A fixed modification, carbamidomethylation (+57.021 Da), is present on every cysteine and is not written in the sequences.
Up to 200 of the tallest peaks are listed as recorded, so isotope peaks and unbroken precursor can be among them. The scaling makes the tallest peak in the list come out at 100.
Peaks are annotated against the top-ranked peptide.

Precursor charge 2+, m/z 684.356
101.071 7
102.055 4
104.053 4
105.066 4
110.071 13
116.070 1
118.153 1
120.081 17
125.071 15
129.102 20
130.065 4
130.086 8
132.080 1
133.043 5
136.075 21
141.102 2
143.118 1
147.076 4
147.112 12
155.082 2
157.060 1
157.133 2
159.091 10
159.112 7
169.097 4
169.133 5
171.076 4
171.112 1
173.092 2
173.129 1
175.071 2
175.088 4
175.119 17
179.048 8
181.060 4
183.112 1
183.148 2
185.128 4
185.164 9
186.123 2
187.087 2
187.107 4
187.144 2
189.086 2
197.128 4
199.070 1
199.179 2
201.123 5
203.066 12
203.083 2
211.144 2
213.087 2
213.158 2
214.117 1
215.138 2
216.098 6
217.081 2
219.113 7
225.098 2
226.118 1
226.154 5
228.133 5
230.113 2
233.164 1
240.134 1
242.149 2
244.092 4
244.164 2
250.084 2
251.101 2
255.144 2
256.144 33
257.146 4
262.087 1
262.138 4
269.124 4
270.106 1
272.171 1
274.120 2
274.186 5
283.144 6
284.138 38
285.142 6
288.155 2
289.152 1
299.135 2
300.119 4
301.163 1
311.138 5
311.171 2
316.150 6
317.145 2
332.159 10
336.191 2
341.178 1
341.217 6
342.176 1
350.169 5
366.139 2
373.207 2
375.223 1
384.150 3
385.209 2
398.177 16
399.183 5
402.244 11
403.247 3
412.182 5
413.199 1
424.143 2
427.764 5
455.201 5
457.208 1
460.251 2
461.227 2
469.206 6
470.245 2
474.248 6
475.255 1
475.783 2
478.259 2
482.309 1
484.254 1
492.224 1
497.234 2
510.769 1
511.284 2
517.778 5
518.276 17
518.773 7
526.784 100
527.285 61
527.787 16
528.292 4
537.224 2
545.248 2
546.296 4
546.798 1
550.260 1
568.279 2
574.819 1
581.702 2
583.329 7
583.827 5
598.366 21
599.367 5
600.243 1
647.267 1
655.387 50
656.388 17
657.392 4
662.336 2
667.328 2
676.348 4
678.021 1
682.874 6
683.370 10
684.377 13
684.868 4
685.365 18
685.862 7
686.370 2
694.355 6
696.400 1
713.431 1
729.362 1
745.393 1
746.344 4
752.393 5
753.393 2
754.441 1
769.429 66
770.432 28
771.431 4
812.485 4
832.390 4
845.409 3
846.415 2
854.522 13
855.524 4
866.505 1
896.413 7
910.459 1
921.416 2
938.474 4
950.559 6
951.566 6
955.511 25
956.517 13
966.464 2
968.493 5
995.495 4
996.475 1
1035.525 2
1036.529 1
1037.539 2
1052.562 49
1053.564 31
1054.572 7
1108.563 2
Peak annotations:
175.119	y1 +R
274.186	y2 +V
402.244	y4 +GA
598.366	y6 +PV
655.387	y7 +G
769.429	y8 +N
955.511	y9 +W
478.259	y9^2+
1052.562	y10 +P
526.784	y10^2+
583.329	y11^2+ +I
203.066	b2 +SD
316.150	b3 +I
413.199	b4 +P
966.464	b9
938.474	y9-NH3
1035.525	y10-NH3
518.276	y10-NH3^2+
574.819	y11-NH3^2+
175.071	a2
288.155	a3
385.209	a4
143.118	int. AV-CO
155.082	int. GP
169.133	int. PV-CO
171.112	int. AV
183.148	int. IP-CO
197.128	int. PV
211.144	int. IP
228.133	int. VGA
256.144	int. PW-CO
269.124	int. NGP
284.138	int. PW
311.171	int. GPVG
455.201	int. PWNG
159.091	W immonium
257.146	int. PW-CO M+1
285.142	int. PW M+1
403.247	y4 M+1
518.773	y10-NH3^2+ M+1
527.285	y10^2+ M+1
527.787	y10^2+ M+2
528.292	y10^2+ M+3
583.827	y11^2+ M+1
599.367	y6 M+1
656.388	y7 M+1
657.392	y7 M+2
770.432	y8 M+1
771.431	y8 M+2
956.517	y9 M+1
1036.529	y10-NH3 M+1
1037.539	y10-NH3 M+2
1053.564	y10 M+1
1054.572	y10 M+2
Candidate peptides:
1. SDIPWNGPVGAVR, almost certain
Protein match: Polyribonucleotide nucleotidyltransferase 1, mitochondrial (PNPT1, Q8TCS8)
Position in protein: 180-192
Order not shown by the fragments: S1-D2, P8-V9, G10-A11

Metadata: Sample organism: Homo sapiens. Sample conditions: strain: K562; treatment: none (nuclear proteome); extract: nuclear extract, FASP digest; method: label-free, UPS2 spike-in. For these spectra the fragmentation method was HCD.